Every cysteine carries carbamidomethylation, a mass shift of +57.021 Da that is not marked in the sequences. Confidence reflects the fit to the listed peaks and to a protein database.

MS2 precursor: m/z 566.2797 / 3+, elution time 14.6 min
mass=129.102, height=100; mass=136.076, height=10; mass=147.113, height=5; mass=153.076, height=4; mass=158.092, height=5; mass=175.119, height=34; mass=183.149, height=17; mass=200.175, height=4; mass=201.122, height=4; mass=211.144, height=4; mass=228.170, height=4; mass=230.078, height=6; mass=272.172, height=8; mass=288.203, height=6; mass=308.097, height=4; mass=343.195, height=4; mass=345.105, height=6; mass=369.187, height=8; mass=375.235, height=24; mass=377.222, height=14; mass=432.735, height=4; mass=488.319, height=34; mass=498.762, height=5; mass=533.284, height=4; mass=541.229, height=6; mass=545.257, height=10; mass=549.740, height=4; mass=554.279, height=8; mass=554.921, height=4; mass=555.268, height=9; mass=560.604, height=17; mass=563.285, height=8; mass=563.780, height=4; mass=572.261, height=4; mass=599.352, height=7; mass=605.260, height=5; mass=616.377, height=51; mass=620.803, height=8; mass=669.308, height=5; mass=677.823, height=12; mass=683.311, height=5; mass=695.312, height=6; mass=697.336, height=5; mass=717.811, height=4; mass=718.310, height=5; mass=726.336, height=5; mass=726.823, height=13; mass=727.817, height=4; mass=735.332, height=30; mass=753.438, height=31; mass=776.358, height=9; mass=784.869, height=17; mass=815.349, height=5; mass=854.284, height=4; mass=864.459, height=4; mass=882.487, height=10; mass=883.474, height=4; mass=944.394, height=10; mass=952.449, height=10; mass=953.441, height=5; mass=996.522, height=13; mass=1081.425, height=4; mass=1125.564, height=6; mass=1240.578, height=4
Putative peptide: KVDNDENEHQLSLR
Match confidence: high, 99%
Other candidates: nothing close
Molecular formula: C69H113N23O27
Precursor error: -0.2 ppm
Share of listed intensity explained: 64%
Source protein: Nucleophosmin (NPM1, P06748)
Taxon: Homo sapiens
Termini: one end was not made by the enzyme
Residues whose order the peaks leave open: none
Fragment matches:
ion	m/z
y1	175.119
y2	288.203
y3	375.235
y4	488.319
y5	616.377
y6	753.438
y6^2	377.222
y7	882.487
y8	996.522
y8^2	498.762
y9	1125.564
y9^2	563.285
y10	1240.578
y10^2	620.803
y11^2	677.823
y12^2	735.332
y13^2	784.869
b2	228.170
b3	343.195
b5	572.261
b7	815.349
b8	944.394
b9^2	541.229
b10^2	605.260
y1-NH3	158.092
y5-NH3	599.352
y7-H2O	864.459
y7-H2O^2	432.735
y9-H2O^2	554.279
y11-NH3^2	669.308
y12-H2O^2	726.336
y12-NH3^2	726.823
y13-NH3^2	776.358
b2-NH3	211.144
a2	200.175
prec-NH3^3	560.604
int LS	201.122
int DN	230.078
int DND	345.105

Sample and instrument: Material from Homo sapiens was analysed. Proteolysis: trypsin. Acquired on Orbitrap Exploris 480 with HCD.